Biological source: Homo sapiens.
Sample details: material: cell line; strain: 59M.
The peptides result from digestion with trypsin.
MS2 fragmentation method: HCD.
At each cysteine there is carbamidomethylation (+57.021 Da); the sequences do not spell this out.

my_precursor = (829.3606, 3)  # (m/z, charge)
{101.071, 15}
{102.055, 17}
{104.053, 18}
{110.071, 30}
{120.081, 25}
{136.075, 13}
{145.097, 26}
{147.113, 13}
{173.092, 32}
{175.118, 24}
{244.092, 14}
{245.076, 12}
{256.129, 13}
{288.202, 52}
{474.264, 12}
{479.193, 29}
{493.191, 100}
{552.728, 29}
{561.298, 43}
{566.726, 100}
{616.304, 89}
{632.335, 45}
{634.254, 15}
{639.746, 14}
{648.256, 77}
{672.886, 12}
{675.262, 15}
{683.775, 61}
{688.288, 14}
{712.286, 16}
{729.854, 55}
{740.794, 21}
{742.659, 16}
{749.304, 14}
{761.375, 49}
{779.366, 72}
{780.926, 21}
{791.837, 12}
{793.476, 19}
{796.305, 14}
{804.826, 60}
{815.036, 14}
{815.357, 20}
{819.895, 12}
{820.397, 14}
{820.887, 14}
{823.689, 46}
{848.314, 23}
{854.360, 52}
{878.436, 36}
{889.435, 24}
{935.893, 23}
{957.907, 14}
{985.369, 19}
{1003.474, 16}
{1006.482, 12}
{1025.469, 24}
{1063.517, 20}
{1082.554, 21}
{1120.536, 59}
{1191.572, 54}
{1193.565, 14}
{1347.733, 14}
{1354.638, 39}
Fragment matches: 175.118 (y1+ +R), 616.304 (y6+), 779.366 (y7+ +Y), 878.436 (y8+ +V), 1063.517 (y10+ +GQ), 1120.536 (y11+ +G), 1191.572 (y12+ +A), 1354.638 (y13+ +Y), 688.288 (b5+), 848.314 (b6+ +C), 985.369 (b7+ +H), 493.191 (b7++), 566.726 (b8++ +F), 648.256 (b9++ +Y), 683.775 (b10++ +A), 712.286 (b11++ +G), 740.794 (b12++ +G), 804.826 (b13++ +Q), 854.360 (b14++ +V), 935.893 (b15++ +Y), 639.746 (b9-NH3++), 675.262 (b10-NH3++), 796.305 (b13-NH3++), 823.689 (prec-NH3+++), 101.071 (immonium Q), 102.055 (immonium E), 110.071 (immonium H), 120.081 (immonium F), 136.075 (immonium Y)
First choice: (carb)-TREEECHFYAGGQVYPGEASR
How sure: near certain, 99%
Other possibilities: none in contention
Modified residues: carbamylation on the N-terminus | Precursor mass error: -4.7 ppm | Backbone bonds with an ion: 12 of 20 | Source protein: Peroxiredoxin-4 (PRDX4, Q13162) | Species: Homo sapiens | Observed mass: 2485.060 Da | Stretches of unproven order: T1-E5, P16-S20